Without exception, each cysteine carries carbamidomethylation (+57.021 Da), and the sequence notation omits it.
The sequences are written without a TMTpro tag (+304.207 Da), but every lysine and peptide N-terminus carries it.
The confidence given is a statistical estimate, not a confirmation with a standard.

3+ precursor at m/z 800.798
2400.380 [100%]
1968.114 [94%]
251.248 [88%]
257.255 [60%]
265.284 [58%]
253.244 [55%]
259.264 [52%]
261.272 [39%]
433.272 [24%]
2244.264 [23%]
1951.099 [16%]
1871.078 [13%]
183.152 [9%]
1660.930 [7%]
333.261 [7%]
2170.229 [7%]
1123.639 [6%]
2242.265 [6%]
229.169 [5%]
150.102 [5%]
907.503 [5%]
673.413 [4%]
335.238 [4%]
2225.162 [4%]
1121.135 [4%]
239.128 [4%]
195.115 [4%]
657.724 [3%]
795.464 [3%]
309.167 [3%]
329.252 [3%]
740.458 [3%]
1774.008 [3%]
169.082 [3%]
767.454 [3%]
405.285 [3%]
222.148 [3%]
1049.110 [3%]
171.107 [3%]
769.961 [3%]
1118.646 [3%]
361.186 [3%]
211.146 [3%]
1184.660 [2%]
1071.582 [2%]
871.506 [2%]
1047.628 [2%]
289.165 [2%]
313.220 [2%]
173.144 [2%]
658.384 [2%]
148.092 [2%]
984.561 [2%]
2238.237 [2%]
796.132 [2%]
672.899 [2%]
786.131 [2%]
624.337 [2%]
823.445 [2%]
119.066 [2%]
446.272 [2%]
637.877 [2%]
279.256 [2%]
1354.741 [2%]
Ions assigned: 672.899 -> y10++ | 1660.930 -> y13 | 1774.008 -> y14 | 1871.078 -> y15 | 1968.114 -> y16 | 984.561 -> y16++ | 433.272 -> b1 | 740.458 -> b4 | 1184.660 -> b9 | 1951.099 -> y16-NH3 | 2400.380 -> precursor | 624.337 -> internal-PPIQST
Assignment: QPPIQSTAGAVPVRNEK (0.90)
Modifications: only the fixed ones
Chemical formula: C93[13C]14H180N26[15N]4O31
Share of listed intensity explained: 34%
Measured neutral mass: 2399.372 Da
Order not shown by the fragments: Q5-T7, A8-G9, A10-K17

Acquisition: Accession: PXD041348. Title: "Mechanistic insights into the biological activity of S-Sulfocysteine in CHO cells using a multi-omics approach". Taxonomy: Cricetulus griseus. Sample conditions: run type: fraction series; strain: CHO-K1 GS; material: cells; extract: tryptic peptides, high pH reversed-phase fraction; fraction: fraction 3. The protease here was trypsin. The experiment used timsTOF Pro as its mass spectrometer.